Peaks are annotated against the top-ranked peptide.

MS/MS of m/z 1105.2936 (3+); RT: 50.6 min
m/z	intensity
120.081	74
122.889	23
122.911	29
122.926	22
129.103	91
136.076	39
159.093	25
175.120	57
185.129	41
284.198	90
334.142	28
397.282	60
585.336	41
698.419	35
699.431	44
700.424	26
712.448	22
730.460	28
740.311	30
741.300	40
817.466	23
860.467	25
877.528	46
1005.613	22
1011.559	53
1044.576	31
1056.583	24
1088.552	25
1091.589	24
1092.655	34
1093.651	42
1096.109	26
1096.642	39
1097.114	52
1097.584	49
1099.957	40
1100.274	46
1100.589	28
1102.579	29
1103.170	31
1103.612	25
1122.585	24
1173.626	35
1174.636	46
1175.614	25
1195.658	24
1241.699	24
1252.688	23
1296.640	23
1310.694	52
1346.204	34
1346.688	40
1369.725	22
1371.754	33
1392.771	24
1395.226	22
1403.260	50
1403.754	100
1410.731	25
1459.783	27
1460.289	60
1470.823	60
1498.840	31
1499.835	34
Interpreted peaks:
ion	m/z
y1	175.12
y7	730.46
y8	877.53
y9	1005.61
y10	1092.66
b2	185.13
b3	284.20
b4	397.28
b13	1310.69
y7-H2O	712.45
imm F	120.08
y10 M+1	1093.65
Best candidate: LAVLIDADNAKADAISDLLAEVSKFGVATVKR
Match confidence: high
Intensity explained: 24%; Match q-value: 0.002; Source protein: HTH OST-type domain-containing protein (DVU_0091, Q72FX2); Species: Nitratidesulfovibrio vulgaris; Precursor neutral mass: 3312.859 Da; Residues whose order the peaks leave open: L1-A2, I5-D13, A14-V22, G26-K31

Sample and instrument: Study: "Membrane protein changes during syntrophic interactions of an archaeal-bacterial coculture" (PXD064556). The study covers Nitratidesulfovibrio vulgaris str. Hildenborough and Methanococcus maripaludis S2. Enzyme: trypsin. Fragmentation by HCD; spectra measured on Orbitrap Exploris 480.